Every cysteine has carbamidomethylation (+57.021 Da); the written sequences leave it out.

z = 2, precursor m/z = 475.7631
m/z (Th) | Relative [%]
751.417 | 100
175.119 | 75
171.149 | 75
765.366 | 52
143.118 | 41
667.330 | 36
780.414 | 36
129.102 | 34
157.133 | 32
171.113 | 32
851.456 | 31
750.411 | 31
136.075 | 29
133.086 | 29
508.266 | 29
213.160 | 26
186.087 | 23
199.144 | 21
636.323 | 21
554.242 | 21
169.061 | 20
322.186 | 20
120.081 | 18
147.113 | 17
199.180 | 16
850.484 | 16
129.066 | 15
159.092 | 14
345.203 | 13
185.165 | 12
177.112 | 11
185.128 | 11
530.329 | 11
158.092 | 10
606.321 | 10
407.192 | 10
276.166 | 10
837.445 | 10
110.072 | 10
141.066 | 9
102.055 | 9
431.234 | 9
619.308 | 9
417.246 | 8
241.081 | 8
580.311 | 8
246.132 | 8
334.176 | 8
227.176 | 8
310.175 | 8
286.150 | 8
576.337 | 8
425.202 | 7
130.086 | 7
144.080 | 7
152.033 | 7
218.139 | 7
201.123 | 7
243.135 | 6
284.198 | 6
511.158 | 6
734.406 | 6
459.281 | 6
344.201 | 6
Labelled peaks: y1 +K 147.113 | y2 +Y 310.175 | y3 +S[Formyl] 425.202 | y4 +E 554.242 | y5 +I 667.330 | y6 +I 780.414 | y7 +A 851.456 | b2 +VA 171.113 | b3 +I 284.198 | y1-H2O 129.102 | y1-NH3 130.086 | y3-H2O 407.192 | a2 143.118 | imm. E 102.055 | imm. Y 136.075
Possible sequences:
1. VAIIES[Formyl]YK, 0.90
Mods: formylation on S6
Chemical formula: C44H71N9O14
Calculated monoisotopic mass: 949.5120 Da
Precursor mass error: -0.4 ppm
Intensity explained: 27%
Cleavages seen: 7 of 7
Measured neutral mass: 949.512 Da
Order not fixed by the main ion series: none

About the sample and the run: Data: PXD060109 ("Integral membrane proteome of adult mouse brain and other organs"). Organism(s): Mus musculus. Recorded for this sample: genotype: wild type; material: skeletal muscle; extract: integral membrane fraction (carbonate-extracted); time: adult. Cleavage enzyme: trypsin.